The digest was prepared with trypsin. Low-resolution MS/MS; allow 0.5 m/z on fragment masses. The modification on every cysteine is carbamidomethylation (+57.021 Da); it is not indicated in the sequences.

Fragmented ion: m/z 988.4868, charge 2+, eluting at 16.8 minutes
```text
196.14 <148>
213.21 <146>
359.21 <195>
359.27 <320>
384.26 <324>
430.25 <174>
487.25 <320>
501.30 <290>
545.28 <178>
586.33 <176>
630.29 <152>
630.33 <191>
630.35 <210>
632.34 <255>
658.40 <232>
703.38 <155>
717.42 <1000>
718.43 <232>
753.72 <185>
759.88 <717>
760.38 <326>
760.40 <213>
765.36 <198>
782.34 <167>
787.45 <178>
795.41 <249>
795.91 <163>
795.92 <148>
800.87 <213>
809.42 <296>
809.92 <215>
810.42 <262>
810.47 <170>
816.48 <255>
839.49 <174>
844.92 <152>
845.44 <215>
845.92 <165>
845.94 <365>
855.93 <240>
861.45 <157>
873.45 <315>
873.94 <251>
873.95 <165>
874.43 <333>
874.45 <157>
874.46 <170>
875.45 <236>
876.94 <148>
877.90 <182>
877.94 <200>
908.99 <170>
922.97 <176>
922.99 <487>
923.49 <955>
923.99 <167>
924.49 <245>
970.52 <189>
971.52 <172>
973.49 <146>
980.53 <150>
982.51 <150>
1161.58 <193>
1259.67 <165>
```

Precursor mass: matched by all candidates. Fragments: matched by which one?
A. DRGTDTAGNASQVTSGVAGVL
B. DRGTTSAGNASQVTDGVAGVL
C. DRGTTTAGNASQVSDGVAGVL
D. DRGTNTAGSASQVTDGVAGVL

C
Matched b and y fragment ions: 11 for A, 8 for B, 16 for C and 8 for D.

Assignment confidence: 99%
Assigned peaks:
m/z 359.27: y4
m/z 630.35: y7
m/z 717.42: y8
m/z 816.48: y9
m/z 430.25: b4
m/z 632.34: b6
m/z 703.38: b7
m/z 760.38: b8
m/z 874.43: b9
m/z 1259.67: b13
m/z 759.88: b16²⁺
m/z 873.45: b19²⁺
m/z 922.99: b20²⁺
m/z 213.21: y2-H2O
m/z 718.43: y8 isotope